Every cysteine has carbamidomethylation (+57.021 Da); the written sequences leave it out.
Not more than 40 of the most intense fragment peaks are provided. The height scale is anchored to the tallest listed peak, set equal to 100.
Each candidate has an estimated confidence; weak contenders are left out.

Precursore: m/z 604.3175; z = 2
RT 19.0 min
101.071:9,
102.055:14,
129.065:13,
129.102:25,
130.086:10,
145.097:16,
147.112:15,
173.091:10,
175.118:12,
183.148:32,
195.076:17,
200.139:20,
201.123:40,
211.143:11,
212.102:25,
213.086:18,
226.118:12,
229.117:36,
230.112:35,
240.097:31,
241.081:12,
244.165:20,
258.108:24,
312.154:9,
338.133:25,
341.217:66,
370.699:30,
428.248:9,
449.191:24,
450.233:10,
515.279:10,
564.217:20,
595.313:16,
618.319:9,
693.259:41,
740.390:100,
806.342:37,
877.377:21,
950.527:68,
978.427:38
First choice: QEPLPQSSPPK
Reliability: very high, 99%
Molecular formula: C53H86N14O18 | Calculated monoisotopic mass: 1206.6245 Da | Error: -3.3 ppm | Share of listed intensity explained: 59% | Bond coverage: 7 of 10 | Protein match: PDZ and LIM domain protein 5-like isoform X1 (LOC116308055, A0A6P8J2Q6) | Position in protein: 347-357 | Neutral mass: 1206.620 Da
Peak assignments: 147.11 y1 | 244.17 y2 | 341.22 y3 | 428.25 y4 | 515.28 y5 | 740.39 y7 | 370.70 y7++ | 950.53 y9 | 258.11 b2 | 129.10 y1-H2O | 130.09 y1-NH3 | 240.10 b2-H2O | 241.08 b2-NH3 | 338.13 b3-NH3 | 450.23 b4-H2O | 101.07 a1 | 230.11 a2 | 595.31 precursor-H2O++ | 183.15 PL-CO internal | 211.14 PL internal | 226.12 PQ internal | 102.06 imm. E

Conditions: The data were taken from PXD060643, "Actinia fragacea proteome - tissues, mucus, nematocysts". In terms of species, the sample is from Actinia fragacea. Sample details: extract: SDT buffer protein extract, trypsin digest. The proteins had been digested by trypsin. Fragmentation: HCD; instrument: Q Exactive HF.